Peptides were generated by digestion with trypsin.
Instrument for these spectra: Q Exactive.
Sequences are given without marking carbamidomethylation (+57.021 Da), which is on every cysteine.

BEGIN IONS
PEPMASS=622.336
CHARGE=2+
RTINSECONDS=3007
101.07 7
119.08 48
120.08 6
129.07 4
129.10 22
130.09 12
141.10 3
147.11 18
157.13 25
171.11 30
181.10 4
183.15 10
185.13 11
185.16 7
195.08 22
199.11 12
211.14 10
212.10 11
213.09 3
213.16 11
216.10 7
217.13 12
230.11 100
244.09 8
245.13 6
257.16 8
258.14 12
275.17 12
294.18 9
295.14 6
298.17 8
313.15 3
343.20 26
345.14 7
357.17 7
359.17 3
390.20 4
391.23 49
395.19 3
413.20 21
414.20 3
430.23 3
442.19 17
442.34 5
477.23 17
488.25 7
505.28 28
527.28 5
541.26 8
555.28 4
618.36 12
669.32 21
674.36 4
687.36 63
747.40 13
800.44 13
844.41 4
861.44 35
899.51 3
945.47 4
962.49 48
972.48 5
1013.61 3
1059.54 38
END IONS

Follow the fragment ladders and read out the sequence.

The precursor, m/z 622.336 with charge state 2+, has neutral mass 1242.657 Da.

From a start of water plus a proton (19.018), the y ions read from the C-terminal end:
y1 147.11: +128.09 = K
y2 294.18: +147.07 = F
y3 391.23: +97.05 = P
y4 505.28: +114.05 = N
y5 618.36: +113.08 = L/I
y6 747.40: +129.04 = E
y7 861.44: +114.04 = N
y8 962.49: +101.05 = T
y9 1059.54: +97.05 = P
Difference between MH+ and the last y ion: 184.12 = tentatively A + L/I, order unknown

Reading, N- to C-terminus: (184.12 Da)PTNELNPFK (unresolved stretches are given as masses). Read L as L or I.

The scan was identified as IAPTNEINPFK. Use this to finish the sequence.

Gap 184.12 -> IA (184.121)
Peptide mass: 1242.661 Da (calculated).

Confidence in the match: 99%
Peak assignments: imm. F (120.08), y_1-H2O (129.10), y_1-NH3 (130.09), y_1 (147.11), a_2 (157.13), b_2 (185.13), y_2 (294.18), int(PTN-H2O) (295.14), int(PTN) (313.15), int(TNE) (345.14), int(NEI) (357.17), int(NPF) (359.17), y_3 (391.23), int(PTNE) (442.19), y_4-NH3 (488.25), y_4 (505.28), y_5 (618.36), y_6 (747.40), y_7-NH3 (844.41), y_7 (861.44), y_8-NH3 (945.47), y_8 (962.49), y_9 (1059.54)
Likely co-fragmented peptide: TQIVIPLSDQK [z=2] - b_2 (230.11), y_2 (275.17), b_3 (343.20), y_3 (390.20), y_4 (477.23), y_6 (687.36), y_7 (800.44)